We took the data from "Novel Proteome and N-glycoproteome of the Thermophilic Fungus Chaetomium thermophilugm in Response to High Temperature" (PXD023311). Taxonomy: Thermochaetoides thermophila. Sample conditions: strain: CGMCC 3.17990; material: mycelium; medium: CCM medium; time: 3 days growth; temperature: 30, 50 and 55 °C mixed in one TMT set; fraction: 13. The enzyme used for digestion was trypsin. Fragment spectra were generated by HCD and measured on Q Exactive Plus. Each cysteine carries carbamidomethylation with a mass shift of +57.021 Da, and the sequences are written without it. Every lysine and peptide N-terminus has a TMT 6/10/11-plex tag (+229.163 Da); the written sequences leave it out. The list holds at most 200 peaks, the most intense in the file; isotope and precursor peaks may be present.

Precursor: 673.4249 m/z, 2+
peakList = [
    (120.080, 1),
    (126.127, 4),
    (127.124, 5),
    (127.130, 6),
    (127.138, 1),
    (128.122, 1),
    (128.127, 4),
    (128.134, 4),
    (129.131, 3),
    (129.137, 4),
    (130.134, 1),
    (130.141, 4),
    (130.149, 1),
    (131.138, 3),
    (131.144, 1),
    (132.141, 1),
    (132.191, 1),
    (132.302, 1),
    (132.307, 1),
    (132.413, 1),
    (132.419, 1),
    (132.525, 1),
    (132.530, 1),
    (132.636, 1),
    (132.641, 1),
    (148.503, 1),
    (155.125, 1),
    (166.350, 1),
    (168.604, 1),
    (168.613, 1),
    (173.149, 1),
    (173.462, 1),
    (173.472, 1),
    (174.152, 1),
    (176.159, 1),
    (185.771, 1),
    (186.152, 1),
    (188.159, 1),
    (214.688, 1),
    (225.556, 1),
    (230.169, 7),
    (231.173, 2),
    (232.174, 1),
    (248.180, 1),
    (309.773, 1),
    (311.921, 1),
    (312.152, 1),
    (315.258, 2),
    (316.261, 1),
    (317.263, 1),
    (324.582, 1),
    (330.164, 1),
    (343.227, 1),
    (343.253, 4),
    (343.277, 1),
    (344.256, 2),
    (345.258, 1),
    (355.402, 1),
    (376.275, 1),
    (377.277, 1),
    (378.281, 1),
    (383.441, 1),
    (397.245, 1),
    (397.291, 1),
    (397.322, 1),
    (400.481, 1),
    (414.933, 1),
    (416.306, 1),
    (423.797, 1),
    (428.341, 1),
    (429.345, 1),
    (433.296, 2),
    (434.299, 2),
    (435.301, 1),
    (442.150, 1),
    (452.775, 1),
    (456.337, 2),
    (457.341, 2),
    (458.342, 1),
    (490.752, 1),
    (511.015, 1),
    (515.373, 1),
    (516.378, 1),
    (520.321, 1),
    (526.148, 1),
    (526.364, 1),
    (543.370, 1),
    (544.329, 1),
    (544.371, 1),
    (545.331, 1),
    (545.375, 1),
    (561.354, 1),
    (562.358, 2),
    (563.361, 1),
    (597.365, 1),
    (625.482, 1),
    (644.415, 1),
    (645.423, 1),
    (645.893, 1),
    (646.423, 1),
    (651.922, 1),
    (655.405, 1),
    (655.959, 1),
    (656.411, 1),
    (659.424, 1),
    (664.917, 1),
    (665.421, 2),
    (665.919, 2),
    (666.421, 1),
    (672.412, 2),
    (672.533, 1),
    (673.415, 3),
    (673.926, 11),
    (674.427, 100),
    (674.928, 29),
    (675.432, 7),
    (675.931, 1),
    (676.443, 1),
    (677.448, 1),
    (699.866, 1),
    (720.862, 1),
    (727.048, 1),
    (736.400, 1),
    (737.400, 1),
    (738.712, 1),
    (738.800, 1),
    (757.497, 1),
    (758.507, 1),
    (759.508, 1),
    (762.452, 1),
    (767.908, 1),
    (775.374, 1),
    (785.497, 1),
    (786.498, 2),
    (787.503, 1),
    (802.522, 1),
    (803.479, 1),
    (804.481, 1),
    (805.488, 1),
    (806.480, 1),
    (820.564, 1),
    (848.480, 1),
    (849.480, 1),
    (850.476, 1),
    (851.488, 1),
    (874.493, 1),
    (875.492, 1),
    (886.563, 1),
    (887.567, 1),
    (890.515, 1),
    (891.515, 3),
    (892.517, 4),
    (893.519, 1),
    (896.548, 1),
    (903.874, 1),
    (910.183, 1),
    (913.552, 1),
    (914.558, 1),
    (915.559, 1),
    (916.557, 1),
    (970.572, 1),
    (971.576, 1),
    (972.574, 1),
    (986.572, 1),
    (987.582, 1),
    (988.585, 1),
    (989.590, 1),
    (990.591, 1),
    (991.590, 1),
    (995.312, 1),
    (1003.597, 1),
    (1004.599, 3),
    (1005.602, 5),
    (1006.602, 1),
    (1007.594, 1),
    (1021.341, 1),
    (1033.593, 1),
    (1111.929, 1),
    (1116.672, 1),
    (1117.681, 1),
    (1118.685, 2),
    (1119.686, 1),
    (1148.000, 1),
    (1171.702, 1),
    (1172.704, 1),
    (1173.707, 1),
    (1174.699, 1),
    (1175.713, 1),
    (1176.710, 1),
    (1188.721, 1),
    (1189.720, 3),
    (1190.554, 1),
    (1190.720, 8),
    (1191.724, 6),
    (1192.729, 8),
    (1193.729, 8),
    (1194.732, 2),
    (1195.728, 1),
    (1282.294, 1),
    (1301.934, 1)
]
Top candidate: LLSELQGK - very high, 99%
PTMs: only the fixed ones | Molecular formula: C55[13C]8H110N12[15N]2O17 | Intensity explained: 21% | Bond coverage: 6 of 7 | Protein match: 60S acidic ribosomal protein P2-like protein (CTHT_0009060, G0S079) | Measured neutral mass: 1344.835 Da
Marked peaks:
126.127,reporter
127.124,reporter
127.130,reporter
127.138,reporter
128.122,reporter
128.127,reporter
128.134,reporter
129.131,reporter
129.137,reporter
130.134,reporter
130.141,reporter
130.149,reporter
131.138,reporter
131.144,reporter
132.141,reporter 13C
230.169,whole tag
231.173,whole tag 13C
232.174,whole tag 13C2
312.152,LSE-H2O internal
315.258,a1
330.164,LSE internal
343.253,b1
376.275,y1
377.277,y1 13C
378.281,y1 13C2
428.341,a2
433.296,y2
456.337,b2
515.373,a3
543.370,b3
544.329,y3-NH3
561.354,y3
664.917,parent-NH3^2
757.497,a5
785.497,b5
803.479,y5
890.515,y6
913.552,b6
970.572,b7
986.572,y7-NH3
1003.597,y7